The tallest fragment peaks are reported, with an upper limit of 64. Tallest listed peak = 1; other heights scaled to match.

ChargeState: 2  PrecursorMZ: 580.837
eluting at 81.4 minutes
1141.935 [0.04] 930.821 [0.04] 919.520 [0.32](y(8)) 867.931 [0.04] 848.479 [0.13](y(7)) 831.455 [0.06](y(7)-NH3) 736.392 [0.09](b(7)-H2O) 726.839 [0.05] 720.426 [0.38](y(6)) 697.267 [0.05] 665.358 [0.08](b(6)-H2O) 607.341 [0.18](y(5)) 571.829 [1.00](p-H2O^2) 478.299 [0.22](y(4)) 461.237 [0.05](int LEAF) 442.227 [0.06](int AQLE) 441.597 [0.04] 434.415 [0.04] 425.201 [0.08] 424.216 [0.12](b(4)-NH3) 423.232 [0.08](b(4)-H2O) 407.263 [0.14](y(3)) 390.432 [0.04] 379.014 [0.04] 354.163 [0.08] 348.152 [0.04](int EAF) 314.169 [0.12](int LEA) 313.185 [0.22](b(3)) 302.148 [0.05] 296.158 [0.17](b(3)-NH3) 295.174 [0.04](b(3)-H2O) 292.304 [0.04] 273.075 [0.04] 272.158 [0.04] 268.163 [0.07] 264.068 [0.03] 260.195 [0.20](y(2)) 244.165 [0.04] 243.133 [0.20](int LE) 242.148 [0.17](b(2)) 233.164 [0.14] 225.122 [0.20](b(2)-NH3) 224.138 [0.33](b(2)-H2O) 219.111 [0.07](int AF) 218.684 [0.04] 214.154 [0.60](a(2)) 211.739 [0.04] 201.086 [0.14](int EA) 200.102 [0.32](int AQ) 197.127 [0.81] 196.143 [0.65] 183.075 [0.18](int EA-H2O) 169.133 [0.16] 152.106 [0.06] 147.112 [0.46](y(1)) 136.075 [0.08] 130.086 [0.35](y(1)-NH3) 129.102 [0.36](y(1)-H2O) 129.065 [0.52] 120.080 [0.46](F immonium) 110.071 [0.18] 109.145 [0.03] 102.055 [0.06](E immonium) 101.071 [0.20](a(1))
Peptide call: QIAQLEAFIK (99%)
Modified residues: none
Cleavages seen: 8 of 9
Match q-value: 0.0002
Order not fixed by the main ion series: Q1-I2

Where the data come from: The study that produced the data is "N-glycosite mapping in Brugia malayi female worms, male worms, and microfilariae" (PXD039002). Sampled organism(s): Brugia malayi. Digestion enzyme: trypsin. Which instrument and fragmentation? Q Exactive and HCD.